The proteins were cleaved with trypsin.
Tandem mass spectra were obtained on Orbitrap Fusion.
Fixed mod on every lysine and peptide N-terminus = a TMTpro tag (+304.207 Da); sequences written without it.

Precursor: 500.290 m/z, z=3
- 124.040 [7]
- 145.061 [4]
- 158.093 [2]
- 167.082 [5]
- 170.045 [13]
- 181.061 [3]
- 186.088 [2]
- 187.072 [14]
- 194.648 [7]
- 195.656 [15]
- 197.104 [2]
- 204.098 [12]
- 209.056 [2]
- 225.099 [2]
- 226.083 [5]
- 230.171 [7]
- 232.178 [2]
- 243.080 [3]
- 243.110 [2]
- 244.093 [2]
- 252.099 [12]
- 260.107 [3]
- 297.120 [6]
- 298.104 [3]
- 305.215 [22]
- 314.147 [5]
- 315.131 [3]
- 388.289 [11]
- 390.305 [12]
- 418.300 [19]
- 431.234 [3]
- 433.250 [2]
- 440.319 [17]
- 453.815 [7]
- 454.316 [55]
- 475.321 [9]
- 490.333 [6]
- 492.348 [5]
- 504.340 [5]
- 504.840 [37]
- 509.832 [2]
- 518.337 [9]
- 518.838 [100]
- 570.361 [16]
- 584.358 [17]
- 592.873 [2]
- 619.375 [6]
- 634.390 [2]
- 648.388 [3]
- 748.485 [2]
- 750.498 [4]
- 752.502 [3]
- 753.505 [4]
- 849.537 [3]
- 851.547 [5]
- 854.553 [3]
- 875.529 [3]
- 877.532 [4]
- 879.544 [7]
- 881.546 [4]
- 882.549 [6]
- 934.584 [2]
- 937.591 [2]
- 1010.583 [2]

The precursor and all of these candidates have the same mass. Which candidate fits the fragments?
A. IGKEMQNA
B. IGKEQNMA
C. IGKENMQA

Best fit: A

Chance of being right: 99%
Interpreted peaks: 186.088 [y2-18]; 187.072 [y2-17]; 204.098 [y2]; 243.110 [QN internal]; 260.107 [MQ internal]; 305.215 [intact tag]; 314.147 [y3-18]; 315.131 [y3-17]; 390.305 [a1]; 418.300 [b1]; 454.316 [b3(2+)]; 475.321 [b2]; 490.333 [GK internal]; 509.832 [b4-18(2+)]; 518.838 [b4(2+)]; 584.358 [b5(2+)]; 619.375 [GKE internal]; 648.388 [b6(2+)]